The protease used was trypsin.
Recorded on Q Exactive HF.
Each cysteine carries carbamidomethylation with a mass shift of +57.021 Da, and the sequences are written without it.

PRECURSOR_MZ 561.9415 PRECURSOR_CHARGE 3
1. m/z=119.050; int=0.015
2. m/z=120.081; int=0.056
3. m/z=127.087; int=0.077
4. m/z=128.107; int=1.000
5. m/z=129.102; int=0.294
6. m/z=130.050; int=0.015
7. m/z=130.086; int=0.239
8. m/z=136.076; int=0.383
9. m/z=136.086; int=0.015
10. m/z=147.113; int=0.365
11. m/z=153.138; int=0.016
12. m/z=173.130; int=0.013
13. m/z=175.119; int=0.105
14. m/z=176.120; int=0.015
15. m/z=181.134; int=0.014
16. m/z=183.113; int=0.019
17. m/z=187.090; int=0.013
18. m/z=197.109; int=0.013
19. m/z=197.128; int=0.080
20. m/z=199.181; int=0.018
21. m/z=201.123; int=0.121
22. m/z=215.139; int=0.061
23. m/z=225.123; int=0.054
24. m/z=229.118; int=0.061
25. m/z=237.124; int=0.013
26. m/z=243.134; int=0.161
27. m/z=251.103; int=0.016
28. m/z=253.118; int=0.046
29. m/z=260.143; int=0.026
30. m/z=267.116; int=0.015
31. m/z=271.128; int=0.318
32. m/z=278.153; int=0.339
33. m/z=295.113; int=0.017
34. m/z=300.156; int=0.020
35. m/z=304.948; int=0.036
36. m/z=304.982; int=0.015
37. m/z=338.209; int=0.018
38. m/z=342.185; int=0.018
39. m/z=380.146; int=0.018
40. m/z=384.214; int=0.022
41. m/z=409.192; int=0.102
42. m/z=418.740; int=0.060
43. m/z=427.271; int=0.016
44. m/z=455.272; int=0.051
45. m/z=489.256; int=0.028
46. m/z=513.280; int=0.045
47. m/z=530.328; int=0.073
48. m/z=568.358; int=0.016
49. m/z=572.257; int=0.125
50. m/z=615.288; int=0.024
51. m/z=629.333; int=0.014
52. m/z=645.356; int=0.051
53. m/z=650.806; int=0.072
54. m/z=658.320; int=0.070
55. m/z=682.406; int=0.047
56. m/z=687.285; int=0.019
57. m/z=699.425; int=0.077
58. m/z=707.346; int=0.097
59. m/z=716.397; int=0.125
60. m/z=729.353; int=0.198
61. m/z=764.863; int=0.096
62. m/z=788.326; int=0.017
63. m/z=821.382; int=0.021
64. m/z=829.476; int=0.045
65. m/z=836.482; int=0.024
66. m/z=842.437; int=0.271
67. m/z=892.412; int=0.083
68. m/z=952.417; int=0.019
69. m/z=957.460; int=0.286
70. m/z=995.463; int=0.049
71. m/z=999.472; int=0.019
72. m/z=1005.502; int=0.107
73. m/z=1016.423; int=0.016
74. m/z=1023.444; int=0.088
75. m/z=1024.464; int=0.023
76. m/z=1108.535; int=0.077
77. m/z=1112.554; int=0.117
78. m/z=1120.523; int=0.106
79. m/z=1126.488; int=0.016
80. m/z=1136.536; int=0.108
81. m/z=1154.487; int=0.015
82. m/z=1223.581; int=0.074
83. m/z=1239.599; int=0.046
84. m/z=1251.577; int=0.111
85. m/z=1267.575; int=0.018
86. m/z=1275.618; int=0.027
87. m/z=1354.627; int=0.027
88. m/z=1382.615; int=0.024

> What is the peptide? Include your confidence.
(ac)-LDLAGRDLTDYMMK [85%] / something else [15%]

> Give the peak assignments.
y_1 +K at 147.11 | y_2 +M at 278.15 | y_3 +M at 409.19 | y_4 +Y at 572.26 | y_5 +D at 687.29 | y_6 +T at 788.33 | y_10^2 at 615.29 | y_11^2 +A at 650.81 | y_12^2 +L at 707.35 | y_13^2 +D at 764.86 | b_2 +(ac)-LD at 271.13 | b_3 +L at 384.21 | b_10 at 1112.55 | b_11 +Y at 1275.62 | y_1-H2O at 129.10 | y_1-NH3 at 130.09 | y_2-H2O at 260.14 | b_2-H2O at 253.12 | a_1 at 128.11 | a_2 at 243.13 | int LT-H2O at 197.13 | int DL-CO at 201.12 | int LT at 215.14 | int DL at 229.12 | int YM-CO at 267.12 | int YM at 295.11 | int DLA at 300.16 | int TDY at 380.15 | Imm-Y at 136.08

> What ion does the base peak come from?
m/z 128.107 is identified as a_1, representing the first residue (L), charge 1+, minus CO.